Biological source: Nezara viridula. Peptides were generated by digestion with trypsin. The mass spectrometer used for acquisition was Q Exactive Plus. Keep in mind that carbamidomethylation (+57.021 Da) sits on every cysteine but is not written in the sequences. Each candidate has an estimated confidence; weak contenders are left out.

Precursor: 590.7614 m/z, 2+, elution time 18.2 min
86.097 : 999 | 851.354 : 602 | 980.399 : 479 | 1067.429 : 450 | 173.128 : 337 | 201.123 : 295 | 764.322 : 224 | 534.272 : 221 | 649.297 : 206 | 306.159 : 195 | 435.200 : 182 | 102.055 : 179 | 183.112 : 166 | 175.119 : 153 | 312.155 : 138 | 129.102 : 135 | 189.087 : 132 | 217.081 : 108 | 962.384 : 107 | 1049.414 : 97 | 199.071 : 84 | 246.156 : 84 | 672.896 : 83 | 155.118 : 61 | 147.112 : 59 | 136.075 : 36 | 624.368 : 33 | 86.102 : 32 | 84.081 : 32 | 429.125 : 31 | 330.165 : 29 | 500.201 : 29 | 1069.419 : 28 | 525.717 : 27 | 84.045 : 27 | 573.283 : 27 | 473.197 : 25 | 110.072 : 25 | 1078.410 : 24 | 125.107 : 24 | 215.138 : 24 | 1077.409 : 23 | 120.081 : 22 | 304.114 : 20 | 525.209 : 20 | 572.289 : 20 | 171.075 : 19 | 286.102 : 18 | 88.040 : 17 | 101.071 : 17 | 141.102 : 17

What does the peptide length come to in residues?
Its length is 10 residues.

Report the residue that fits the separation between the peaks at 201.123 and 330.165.
A gap of 129.042 fits glutamate (E), residue mass 129.043.

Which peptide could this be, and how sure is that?
LSESDDVEMR (very strong, 99%)

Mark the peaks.
84.045 -> E-H2O immonium, 86.097 -> L/I immonium, 88.040 -> D immonium, 102.055 -> E immonium, 173.128 -> a2, 175.119 -> y1, 183.112 -> b2-H2O, 189.087 -> int. SE-CO, 199.071 -> int. SE-H2O, 201.123 -> b2, 217.081 -> int. SE, 286.102 -> int. SES-H2O, 304.114 -> int. SES, 306.159 -> y2, 312.155 -> b3-H2O, 330.165 -> b3, 435.200 -> y3, 525.209 -> y9-H2O++, 534.272 -> y4, 649.297 -> y5, 764.322 -> y6, 851.354 -> y7, 962.384 -> y8-H2O, 980.399 -> y8, 1049.414 -> y9-H2O, 1067.429 -> y9

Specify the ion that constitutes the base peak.
The annotation at m/z 86.097 is L/I immonium, which stands for the immonium ion of leucine or isoleucine.